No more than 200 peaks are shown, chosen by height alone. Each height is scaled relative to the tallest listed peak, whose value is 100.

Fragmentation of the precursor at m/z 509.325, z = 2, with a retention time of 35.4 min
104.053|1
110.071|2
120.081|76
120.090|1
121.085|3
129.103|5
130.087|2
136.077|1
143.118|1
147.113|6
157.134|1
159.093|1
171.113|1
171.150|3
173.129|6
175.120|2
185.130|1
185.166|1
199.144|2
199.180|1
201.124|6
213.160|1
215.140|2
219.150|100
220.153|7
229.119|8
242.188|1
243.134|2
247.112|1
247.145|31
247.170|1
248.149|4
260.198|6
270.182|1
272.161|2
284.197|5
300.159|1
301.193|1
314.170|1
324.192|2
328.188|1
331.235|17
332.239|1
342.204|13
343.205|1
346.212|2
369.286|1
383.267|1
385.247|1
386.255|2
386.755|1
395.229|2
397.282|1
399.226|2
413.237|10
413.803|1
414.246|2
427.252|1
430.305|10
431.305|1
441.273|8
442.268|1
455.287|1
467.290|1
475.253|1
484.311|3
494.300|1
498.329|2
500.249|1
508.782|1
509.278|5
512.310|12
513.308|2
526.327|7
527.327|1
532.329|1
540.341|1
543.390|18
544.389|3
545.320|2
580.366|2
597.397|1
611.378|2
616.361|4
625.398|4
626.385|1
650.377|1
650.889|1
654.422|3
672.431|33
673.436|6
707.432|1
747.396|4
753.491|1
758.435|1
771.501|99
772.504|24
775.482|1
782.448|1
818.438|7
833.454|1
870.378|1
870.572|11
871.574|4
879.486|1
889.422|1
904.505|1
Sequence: FVVELVALK
Estimated confidence: firm
Lower-ranked matches: none in contention
Theoretical neutral mass: 1016.6270 Da
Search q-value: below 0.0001
Taxon: Nitratidesulfovibrio vulgaris
Precursor neutral mass: 1016.635 Da
Marked peaks: 120.08 (immonium F), 121.09 (immonium F isotope), 129.10 (y1-H2O), 130.09 (y1-NH3), 143.12 (internal-VA-CO), 147.11 (y1), 157.13 (internal-AL-CO), 171.11 (internal-VA), 171.15 (internal-VV-CO), 185.13 (internal-AL), 185.17 (internal-LV-CO), 199.14 (internal-VV), 201.12 (internal-VE-CO), 213.16 (internal-LV), 215.14 (internal-EL-CO), 219.15 (a2), 220.15 (a2 isotope), 229.12 (internal-VE), 242.19 (y2-H2O), 243.13 (internal-EL), 247.15 (b2), 248.15 (b2 isotope), 260.20 (y2), 284.20 (internal-LVA), 324.19 (internal-VEL-H2O), 328.19 (internal-VVE), 331.24 (y3), 332.24 (y3 isotope), 342.20 (internal-VEL), 343.21 (internal-VEL isotope), 346.21 (b3), 386.26 (y7^2), 386.76 (y7^2 isotope), 397.28 (internal-LVAL), 430.31 (y4), 431.31 (y4 isotope), 441.27 (internal-VVEL), 475.25 (b4), 543.39 (y5), 544.39 (y5 isotope), 654.42 (y6-H2O), 672.43 (y6), 673.44 (y6 isotope), 753.49 (y7-H2O), 771.50 (y7), 772.50 (y7 isotope), 870.57 (y8), 871.57 (y8 isotope)

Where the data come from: The study's record names Nitratidesulfovibrio vulgaris str. Hildenborough and Methanococcus maripaludis S2. Experimental condition: material: whole cells; medium: CCMA medium, anaerobic, 37 °C; time: stationary phase. Digest: trypsin. Run on Orbitrap Exploris 480, fragmented with HCD.